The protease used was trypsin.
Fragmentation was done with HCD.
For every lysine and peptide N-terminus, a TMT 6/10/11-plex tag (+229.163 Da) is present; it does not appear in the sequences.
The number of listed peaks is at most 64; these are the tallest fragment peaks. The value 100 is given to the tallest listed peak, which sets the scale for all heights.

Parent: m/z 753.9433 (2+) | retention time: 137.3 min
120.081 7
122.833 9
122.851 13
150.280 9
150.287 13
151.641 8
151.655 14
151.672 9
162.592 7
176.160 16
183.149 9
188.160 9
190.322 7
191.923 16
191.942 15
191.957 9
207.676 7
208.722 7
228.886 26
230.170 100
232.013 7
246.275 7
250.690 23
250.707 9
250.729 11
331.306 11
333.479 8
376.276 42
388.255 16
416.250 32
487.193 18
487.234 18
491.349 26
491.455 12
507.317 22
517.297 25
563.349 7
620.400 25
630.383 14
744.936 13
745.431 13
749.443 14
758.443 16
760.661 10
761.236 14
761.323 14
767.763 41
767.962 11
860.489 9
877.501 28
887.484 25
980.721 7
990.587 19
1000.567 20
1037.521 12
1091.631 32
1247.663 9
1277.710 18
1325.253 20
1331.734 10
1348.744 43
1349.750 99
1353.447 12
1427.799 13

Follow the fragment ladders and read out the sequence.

Converting the precursor at m/z 753.9433 (2+) to neutral mass gives 1505.872 Da.

Series: y; read from: C-terminus; start: water plus a proton (19.018):
y1 376.276: +357.258 = K(+229.16)
y2 507.317: +131.041 = M
y3 620.400: +113.083 = L/I
y4 749.443: +129.043 = E
y5 877.501: +128.058 = Q
y6 990.587: +113.086 = L/I
y7 1091.631: +101.044 = T
From: last y ion; to: whole peptide (MH+); difference: 415.25 = W with the terminal +229.16

b series, read from the N-terminus, beginning at a proton (1.007):
b1 416.250: +415.243 = W with the terminal +229.16
b2 517.297: +101.047 = T
b3 630.383: +113.086 = L/I
b4 758.443: +128.060 = Q
b5 887.484: +129.041 = E
b6 1000.567: +113.083 = L/I
The whole peptide (MH+ - H2O) lies 488.30 above the last b ion, matching a gap, perhaps K(+229.16) + M

The peptide comes out as WTIQELMK, calculated mass 1505.868 Da. The mass differences alone cannot distinguish L from I.

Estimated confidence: firm
Peak labels:
  230.170 tag ion
  376.276 y1
  388.255 a1
  416.250 b1
  507.317 y2
  517.297 b2
  620.400 y3
  630.383 b3
  744.936 precursor-H2O^2
  745.431 precursor-NH3^2
  749.443 y4
  758.443 b4
  877.501 y5
  887.484 b5
  990.587 y6
  1000.567 b6
  1091.631 y7